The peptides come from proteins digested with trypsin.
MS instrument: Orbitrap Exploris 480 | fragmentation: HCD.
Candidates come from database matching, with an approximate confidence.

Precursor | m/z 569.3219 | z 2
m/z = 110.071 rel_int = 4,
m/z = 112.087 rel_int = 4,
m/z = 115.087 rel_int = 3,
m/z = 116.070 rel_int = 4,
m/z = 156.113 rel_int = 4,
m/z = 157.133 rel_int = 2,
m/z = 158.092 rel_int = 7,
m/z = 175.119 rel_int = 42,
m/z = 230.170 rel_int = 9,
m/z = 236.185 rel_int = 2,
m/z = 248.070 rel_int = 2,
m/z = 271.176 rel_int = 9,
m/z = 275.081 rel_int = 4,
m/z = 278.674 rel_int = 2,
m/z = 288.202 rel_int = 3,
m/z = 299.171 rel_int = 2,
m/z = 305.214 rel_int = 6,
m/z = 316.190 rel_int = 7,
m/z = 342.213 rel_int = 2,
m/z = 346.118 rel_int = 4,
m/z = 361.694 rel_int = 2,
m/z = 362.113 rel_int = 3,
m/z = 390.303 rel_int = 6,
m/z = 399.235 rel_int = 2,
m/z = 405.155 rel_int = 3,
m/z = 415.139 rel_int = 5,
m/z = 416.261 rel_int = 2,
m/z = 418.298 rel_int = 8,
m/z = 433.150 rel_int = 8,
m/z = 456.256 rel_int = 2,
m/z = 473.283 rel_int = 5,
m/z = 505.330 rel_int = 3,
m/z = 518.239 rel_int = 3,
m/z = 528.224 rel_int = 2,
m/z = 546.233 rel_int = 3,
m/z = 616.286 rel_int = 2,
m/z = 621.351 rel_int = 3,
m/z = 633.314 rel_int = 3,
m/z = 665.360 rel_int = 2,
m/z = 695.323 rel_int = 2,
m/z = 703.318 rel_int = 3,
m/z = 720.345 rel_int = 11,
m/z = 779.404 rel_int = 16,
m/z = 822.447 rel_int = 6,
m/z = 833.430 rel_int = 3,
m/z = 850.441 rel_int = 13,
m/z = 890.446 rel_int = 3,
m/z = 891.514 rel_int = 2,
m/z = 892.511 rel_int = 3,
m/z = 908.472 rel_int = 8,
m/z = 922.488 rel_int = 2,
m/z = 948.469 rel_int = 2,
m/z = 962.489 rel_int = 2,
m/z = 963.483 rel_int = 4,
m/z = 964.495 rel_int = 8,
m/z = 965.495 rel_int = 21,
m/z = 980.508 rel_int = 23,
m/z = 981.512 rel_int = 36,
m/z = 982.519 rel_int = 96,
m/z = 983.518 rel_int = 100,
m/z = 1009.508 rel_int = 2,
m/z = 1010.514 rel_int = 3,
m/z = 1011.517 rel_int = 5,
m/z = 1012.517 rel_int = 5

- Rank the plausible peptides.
  [TMTpro]-ISC[Carbamidomethyl]GGAIR (prob. 99%)

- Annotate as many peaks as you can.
  immonium R-NH3 (112.09) | y1-NH3 (158.09) | y1 (175.12) | y2-NH3 (271.18) | internal C[Carbamidomethyl]GG (275.08) | y2 (288.20) | internal GGAI (299.17) | intact tag (305.21) | y3-NH3 (342.21) | internal C[Carbamidomethyl]GGA (346.12) | internal SC[Carbamidomethyl]GG (362.11) | a1 (390.30) | y4-NH3 (399.24) | y4 (416.26) | b1 (418.30) | y5-NH3 (456.26) | y5 (473.28) | b2 (505.33) | y6-NH3 (616.29) | y6 (633.31) | b3 (665.36) | y7-NH3 (703.32) | y7 (720.35) | b5 (779.40) | a6 (822.45) | b6 (850.44)

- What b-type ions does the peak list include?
  b1, b2, b3, b5 and b6.

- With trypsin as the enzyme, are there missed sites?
  None present.

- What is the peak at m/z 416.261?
  You are looking at y4 at m/z 416.261, which corresponds to the last 4 residues (GAIR), charge 1+.